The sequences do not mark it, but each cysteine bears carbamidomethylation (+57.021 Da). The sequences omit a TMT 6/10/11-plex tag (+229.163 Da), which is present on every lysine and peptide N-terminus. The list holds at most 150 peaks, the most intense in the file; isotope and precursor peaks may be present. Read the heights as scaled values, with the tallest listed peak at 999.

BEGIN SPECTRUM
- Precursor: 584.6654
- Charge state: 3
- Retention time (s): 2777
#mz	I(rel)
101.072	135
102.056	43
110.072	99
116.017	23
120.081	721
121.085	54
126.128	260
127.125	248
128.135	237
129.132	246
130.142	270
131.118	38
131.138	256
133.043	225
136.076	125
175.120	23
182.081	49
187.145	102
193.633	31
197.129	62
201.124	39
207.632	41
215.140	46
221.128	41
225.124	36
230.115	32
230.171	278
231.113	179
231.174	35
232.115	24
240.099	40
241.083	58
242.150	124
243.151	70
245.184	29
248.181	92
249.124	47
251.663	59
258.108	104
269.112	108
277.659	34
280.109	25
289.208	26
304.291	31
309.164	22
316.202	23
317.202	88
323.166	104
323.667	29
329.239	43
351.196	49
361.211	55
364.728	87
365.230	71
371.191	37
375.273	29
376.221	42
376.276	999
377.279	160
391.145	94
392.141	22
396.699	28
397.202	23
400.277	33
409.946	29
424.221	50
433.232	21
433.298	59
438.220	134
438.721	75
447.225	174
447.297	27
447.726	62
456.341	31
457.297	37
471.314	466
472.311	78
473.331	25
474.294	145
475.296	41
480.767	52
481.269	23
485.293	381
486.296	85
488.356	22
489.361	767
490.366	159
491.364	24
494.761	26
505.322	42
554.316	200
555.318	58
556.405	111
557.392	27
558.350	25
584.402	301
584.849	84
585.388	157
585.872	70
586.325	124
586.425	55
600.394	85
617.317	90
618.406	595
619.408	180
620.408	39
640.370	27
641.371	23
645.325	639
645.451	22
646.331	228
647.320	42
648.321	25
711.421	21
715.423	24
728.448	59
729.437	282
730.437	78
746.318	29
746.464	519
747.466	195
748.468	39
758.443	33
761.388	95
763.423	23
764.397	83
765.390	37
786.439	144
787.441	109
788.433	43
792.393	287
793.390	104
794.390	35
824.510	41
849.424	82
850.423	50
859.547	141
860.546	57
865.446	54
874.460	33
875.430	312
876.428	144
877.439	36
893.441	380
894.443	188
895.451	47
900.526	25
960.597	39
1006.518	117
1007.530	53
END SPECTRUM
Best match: SPACFTLQELK, very high
Modifications: only the fixed ones; Elemental formula: C73[13C]8H132N16[15N]2O22S; Calculated monoisotopic mass: 1750.9693 Da; Cleavages seen: 9 of 10; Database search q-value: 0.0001; Precursor neutral mass: 1750.974 Da; Residues whose order the peaks leave open: P2-A3
Fragment ions: 376.28: y1+; 489.36: y2+; 245.18: y2++; 618.41: y3+; 746.46: y4+; 859.55: y5+; 960.60: y6+; 317.20: b1+; 485.29: b3+; 645.33: b4+; 792.39: b5+; 893.44: b6+; 1006.52: b7+; 600.39: y3-H2O+; 728.45: y4-H2O+; 729.44: y4-NH3+; 364.73: y4-H2O++; 875.43: b6-H2O+; 289.21: a1+; 457.30: a3+; 764.40: a5+; 865.45: a6+; 187.15: int(TL-CO); 197.13: int(TL-H2O); 215.14: int(TL); 221.13: int(FT-CO); 230.12: int(QE-CO); 231.11: int(FT-H2O); 240.10: int(QE-H2O); 242.15: int(LQ); 249.12: int(FT); 258.11: int(QE); 371.19: int(LQE); 101.07: Q immonium; 102.06: E immonium; 120.08: F immonium; 133.04: C(cam) immonium; 230.17: cleaved tag; 126.13: reporter; 127.13: reporter; 128.14: reporter; 129.13: reporter; 130.14: reporter; 131.14: reporter; 121.09: F immonium 13C; 231.17: cleaved tag 13C; 232.12: int(FT-H2O) 13C; 365.23: y4-H2O++ 13C; 377.28: y1+ 13C; 486.30: b3+ 13C; 490.37: y2+ 13C; 491.36: y2+ 13C2; 619.41: y3+ 13C; 620.41: y3+ 13C2; 646.33: b4+ 13C; 730.44: y4-NH3+ 13C; 747.47: y4+ 13C; 748.47: y4+ 13C2; 793.39: b5+ 13C; 794.39: b5+ 13C2; 860.55: y5+ 13C; 876.43: b6-H2O+ 13C; 877.44: b6-H2O+ 13C2; 894.44: b6+ 13C; 895.45: b6+ 13C2; 1007.53: b7+ 13C

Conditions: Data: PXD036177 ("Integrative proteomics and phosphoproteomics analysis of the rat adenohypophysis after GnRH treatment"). Taxonomy: Rattus norvegicus. Protease used: trypsin. The instrument was Q Exactive HF, and the fragmentation method was HCD.